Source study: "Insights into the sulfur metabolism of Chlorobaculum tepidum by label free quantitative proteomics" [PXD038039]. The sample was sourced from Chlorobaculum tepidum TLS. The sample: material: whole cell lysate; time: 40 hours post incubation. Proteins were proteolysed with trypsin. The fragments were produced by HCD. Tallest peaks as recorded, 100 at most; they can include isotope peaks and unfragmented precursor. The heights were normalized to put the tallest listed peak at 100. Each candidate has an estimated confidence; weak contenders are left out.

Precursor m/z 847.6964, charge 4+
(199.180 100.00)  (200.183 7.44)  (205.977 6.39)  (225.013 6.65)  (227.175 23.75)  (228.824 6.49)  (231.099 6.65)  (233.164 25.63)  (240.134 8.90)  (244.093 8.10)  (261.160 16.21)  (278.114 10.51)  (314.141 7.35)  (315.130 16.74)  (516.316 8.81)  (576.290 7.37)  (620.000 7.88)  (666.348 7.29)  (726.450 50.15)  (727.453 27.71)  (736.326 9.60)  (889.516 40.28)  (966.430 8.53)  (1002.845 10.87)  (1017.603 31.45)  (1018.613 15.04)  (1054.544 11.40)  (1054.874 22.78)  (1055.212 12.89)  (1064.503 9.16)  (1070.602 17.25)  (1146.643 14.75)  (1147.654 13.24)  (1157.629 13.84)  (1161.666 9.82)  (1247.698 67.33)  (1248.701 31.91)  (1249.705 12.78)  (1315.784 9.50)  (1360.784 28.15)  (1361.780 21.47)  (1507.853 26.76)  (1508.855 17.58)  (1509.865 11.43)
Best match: IIYNDDSLKEYVDQALFITEKYPLLIDR
Conf.: high
Other candidates: none close
Monoisotopic mass: 3386.7650 Da; Matched intensity: 82%; Cleavages seen: 9 of 27; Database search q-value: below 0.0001; Protein match: Carbamoyl-phosphate synthase, large subunit (carB2, Q8KC34); Protein positions: 261-288
Marked peaks: 516.316: y4; 726.450: y6 +PL; 889.516: y7 +Y; 1017.603: y8 +K; 1146.643: y9 +E; 1247.698: y10 +T; 1360.784: y11 +I; 1507.853: y12 +F; 1054.544: y26^3+; 227.175: b2 +II; 199.180: a2; 231.099: internal-TE; 233.164: internal-LF-CO; 244.093: internal-DQ; 261.160: internal-LF; 278.114: internal-YN; 315.130: internal-DQA; 200.183: a2 iso1; 727.453: y6 iso1; 1018.613: y8 iso1; 1054.874: y26^3+ iso1; 1055.212: y26^3+ iso2; 1147.654: y9 iso1; 1248.701: y10 iso1; 1249.705: y10 iso2; 1361.780: y11 iso1; 1508.855: y12 iso1; 1509.865: y12 iso2